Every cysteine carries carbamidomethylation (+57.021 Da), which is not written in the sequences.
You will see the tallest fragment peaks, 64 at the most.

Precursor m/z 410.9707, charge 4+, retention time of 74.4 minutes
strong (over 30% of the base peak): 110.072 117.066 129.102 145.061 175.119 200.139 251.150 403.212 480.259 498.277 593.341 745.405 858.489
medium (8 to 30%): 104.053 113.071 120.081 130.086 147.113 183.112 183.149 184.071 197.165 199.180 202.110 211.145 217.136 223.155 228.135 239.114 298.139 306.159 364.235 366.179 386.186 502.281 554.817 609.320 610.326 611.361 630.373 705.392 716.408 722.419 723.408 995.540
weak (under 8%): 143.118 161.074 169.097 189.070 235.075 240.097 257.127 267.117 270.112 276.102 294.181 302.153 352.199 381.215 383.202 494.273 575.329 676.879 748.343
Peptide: SGSGMILHLDKVPMR (99%)
Chemical formula: C70H121N21O20S2
Precursor error: -0.1 ppm
From protein: Phosphoribosylformylglycinamidine synthase subunit PurL (purL, A0ABN0BDH4)
Residues: 295-309
Organism: Helicobacter cinaedi
Peak assignments: immonium M (104.053), immonium H (110.072), a2 (117.066), b2 (145.061), GM-CO internal (161.074), y1 (175.119), GM internal (189.070), y3 2+ (202.110), LH-CO internal (223.155), LH internal (251.150), SGM internal (276.102), GMI internal (302.153), y2 (306.159), ILH internal (364.235), HLD internal (366.179), y3-NH3 (386.186), y3 (403.212), HLDK internal (494.273), y8 2+ (498.277), y4 (502.281), y9 2+ (554.817), y10 2+ (611.361), y5 (630.373), y11 2+ (676.879), y12 2+ (705.392), y6 (745.405), y7 (858.489), y8 (995.540)

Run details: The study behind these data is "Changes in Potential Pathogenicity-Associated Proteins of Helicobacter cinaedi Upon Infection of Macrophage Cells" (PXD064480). Derived from Helicobacter cinaedi CCUG 18818 = ATCC BAA-847. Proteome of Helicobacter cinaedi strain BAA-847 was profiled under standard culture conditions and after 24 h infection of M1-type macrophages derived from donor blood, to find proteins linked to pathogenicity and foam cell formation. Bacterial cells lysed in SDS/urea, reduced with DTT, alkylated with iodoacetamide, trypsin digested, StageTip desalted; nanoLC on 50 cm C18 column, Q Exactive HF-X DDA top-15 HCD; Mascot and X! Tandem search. Experimental condition: strain: ATCC BAA-847. The protease here was trypsin.